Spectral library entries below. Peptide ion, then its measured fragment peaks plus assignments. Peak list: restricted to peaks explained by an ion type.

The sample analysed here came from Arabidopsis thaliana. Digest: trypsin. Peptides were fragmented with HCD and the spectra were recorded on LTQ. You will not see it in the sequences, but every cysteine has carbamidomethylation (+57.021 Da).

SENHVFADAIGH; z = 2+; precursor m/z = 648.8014
110.07 = 74 (immonium H)
120.08 = 16 (immonium F)
156.08 = 100 (y1)
195.09 = 17 (y2-H2O)
213.10 = 92 (y2)
242.15 = 15 (int AIG)
326.18 = 11 (y3)
440.18 = 18 (a4)
468.18 = 27 (b4)
539.26 = 15 (a5)
567.25 = 28 (b5)
730.35 = 21 (y7)
829.42 = 12 (y8)
966.47 = 19 (y9)
971.42 = 15 (b9)
Reliability: 99%

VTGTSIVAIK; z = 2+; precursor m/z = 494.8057
129.10 = 61 (y1-H2O)
130.09 = 24 (y1-NH3)
147.11 = 74 (y1)
173.13 = 100 (a2)
183.11 = 15 (b2-H2O)
201.12 = 60 (b2)
230.15 = 11 (a3)
240.13 = 10 (b3-H2O)
258.14 = 21 (b3)
260.20 = 50 (y2)
331.23 = 16 (y3)
430.30 = 14 (y4)
630.42 = 16 (y6)
788.48 = 59 (y8)
889.53 = 31 (y9)
Reliability: 99%

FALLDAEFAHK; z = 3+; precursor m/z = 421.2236
102.06 = 6 (immonium E)
110.07 = 10 (immonium H)
120.08 = 100 (immonium F)
129.10 = 12 (y1-H2O)
130.09 = 5 (y1-NH3)
147.11 = 10 (y1)
191.12 = 18 (a2)
219.11 = 11 (b2)
266.16 = 4 (y2-H2O)
284.17 = 8 (y2)
332.19 = 6 (b3)
342.20 = 3 (int LLD)
355.21 = 5 (y3)
409.20 = 3 (y7++)
465.74 = 3 (y8++)
502.28 = 7 (y4)
631.32 = 4 (y5)
702.35 = 5 (y6)
817.38 = 15 (y7)
930.46 = 5 (y8)
Reliability: 99%

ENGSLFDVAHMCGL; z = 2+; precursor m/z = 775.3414
102.06 = 38 (a1)
110.07 = 54 (immonium H)
120.08 = 81 (immonium F)
173.13 = 25 (int SL-CO)
189.12 = 21 (y2)
201.12 = 24 (int SL)
216.10 = 22 (a2)
226.08 = 100 (b2-H2O)
244.09 = 39 (b2)
283.10 = 44 (b3-H2O)
301.11 = 19 (b3)
340.14 = 26 (int AHM)
349.15 = 31 (y3)
370.14 = 99 (b4-H2O)
371.12 = 22 (b4-NH3)
423.20 = 31 (int DVAH)
483.22 = 32 (b5-H2O)
617.25 = 79 (y5)
688.29 = 59 (y6)
787.36 = 35 (y7)
902.38 = 62 (y8)
1049.45 = 80 (y9)
1162.54 = 25 (y10)
Reliability: 99%